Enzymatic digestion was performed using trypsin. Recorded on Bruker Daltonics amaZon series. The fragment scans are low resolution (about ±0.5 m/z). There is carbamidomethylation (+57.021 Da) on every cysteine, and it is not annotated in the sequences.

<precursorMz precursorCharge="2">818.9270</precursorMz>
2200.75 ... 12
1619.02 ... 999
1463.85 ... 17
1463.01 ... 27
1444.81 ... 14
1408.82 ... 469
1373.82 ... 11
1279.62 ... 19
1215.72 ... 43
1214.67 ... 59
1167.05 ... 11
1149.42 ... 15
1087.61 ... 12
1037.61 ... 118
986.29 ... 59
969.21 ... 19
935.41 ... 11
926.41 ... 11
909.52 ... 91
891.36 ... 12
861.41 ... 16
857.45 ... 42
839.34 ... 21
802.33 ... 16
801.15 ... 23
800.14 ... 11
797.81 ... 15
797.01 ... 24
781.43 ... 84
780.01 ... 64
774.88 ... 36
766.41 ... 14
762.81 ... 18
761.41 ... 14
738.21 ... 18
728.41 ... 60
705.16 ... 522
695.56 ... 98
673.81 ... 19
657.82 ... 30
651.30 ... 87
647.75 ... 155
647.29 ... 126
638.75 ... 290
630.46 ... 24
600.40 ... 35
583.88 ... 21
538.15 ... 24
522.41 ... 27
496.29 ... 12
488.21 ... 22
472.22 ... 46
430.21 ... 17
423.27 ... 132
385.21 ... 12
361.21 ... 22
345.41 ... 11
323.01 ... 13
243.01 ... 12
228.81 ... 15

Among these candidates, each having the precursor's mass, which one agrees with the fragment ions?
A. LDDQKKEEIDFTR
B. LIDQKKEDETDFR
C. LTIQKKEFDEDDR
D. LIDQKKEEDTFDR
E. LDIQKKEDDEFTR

Result: A, LDDQKKEEIDFTR. The b and y ion matches total 18 for A, 5 for B, 2 for C, 5 for D and 8 for E.

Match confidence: confident, 99%
Fragment annotation: 423.27 [y3+]; 472.22 [b4+]; 538.15 [y4+]; 600.40 [b5+]; 638.75 [y10-H2O++ or y10-NH3++]; 647.75 [y10++]; 651.30 [y5+]; 705.16 [y11++]; 728.41 [b6+]; 839.34 [b7-H2O+]; 857.45 [b7+]; 909.52 [y7+]; 986.29 [b8+]; 1037.61 [y8+]; 1214.67 [b10+]; 1215.72 [b10+ 13C]; 1408.82 [y11+]; 1463.01 [b12+]; 1463.85 [b12+ 13C]